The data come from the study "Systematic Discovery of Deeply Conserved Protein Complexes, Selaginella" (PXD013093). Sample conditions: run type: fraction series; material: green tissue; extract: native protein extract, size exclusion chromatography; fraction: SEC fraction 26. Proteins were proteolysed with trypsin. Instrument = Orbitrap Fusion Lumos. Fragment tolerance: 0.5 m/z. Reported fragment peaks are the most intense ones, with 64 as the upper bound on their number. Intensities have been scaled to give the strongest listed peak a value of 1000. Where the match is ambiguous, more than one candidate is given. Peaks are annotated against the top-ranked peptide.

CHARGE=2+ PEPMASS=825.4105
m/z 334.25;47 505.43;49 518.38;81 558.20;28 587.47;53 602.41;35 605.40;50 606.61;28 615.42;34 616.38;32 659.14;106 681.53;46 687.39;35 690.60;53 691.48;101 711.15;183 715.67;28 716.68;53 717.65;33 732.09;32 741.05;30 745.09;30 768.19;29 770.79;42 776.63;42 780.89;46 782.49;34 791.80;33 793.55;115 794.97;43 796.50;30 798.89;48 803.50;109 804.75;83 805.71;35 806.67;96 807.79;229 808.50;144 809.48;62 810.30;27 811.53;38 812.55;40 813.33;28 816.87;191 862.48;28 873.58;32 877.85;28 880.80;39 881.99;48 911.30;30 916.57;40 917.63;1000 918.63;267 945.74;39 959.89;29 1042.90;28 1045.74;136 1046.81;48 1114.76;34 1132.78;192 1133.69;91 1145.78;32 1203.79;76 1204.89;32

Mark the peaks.
mz,ion
917.63,y9
918.63,y9 M+1
1132.78,y11
816.87,parent-H2O^2
1045.74,y10
803.50,y8-NH3
659.14,y13^2
691.48,y7
1133.69,y11 M+1
518.38,b5
1203.79,y12
587.47,b6-H2O
605.40,b6
505.43,y5
1046.81,y10 M+1
334.25,b3
812.55,b8-H2O
1114.76,y11-H2O
1204.89,y12 M+1
1145.78,b11
715.67,b7-H2O

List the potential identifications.
AFDLASKPEGEGTATR
How sure: firm

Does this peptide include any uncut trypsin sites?
It has none.

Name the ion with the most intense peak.
The m/z 917.63 peak is y9, meaning the last 9 residues (PEGEGTATR), charge 1+.